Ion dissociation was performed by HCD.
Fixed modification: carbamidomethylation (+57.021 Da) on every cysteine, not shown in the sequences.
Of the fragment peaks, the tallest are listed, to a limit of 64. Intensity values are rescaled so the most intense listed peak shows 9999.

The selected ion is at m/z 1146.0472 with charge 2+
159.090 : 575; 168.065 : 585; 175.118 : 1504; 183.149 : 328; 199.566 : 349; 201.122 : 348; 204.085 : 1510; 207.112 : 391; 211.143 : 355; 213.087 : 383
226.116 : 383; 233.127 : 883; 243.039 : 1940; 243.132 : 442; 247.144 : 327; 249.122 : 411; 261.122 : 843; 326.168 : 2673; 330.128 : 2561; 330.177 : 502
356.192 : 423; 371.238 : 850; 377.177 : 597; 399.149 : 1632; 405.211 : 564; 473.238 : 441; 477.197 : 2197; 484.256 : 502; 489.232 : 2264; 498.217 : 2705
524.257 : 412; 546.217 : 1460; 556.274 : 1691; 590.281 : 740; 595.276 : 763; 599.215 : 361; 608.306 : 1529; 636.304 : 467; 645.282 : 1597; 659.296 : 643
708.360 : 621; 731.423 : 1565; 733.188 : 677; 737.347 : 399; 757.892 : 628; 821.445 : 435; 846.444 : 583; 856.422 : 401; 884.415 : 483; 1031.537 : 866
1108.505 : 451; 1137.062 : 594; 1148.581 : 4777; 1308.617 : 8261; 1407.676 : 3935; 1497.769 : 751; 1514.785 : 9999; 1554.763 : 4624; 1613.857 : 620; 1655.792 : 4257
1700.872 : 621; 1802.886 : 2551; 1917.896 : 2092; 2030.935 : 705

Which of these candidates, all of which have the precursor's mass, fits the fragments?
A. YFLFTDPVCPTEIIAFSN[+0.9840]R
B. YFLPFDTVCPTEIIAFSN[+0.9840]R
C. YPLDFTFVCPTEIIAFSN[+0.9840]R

Final answer: C, YPLDFTFVCPTEIIAFSN[+0.9840]R. b and y ions matched: 9 for A, 9 for B and 17 for C.

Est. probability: 0.90
Peak assignments:
175.118 y1 +R
377.177 y3 +SN[+0.9840]
595.276 y5 +AF
708.360 y6 +I
821.445 y7 +I
1148.581 y10 +PTE
1308.617 y11 +C
1407.676 y12 +V
1554.763 y13 +F
1655.792 y14 +T
1802.886 y15 +F
1917.896 y16 +D
261.122 b2 +YP
489.232 b4 +LD
636.304 b5 +F
737.347 b6 +T
884.415 b7 +F
356.192 b3-H2O
233.127 a2
608.306 a5
856.422 a7
183.149 int(PL-CO)
211.143 int(PL)
243.132 int(EI)
247.144 int(FV)
249.122 int(FT)
326.168 int(PLD)
473.238 int(PLDF)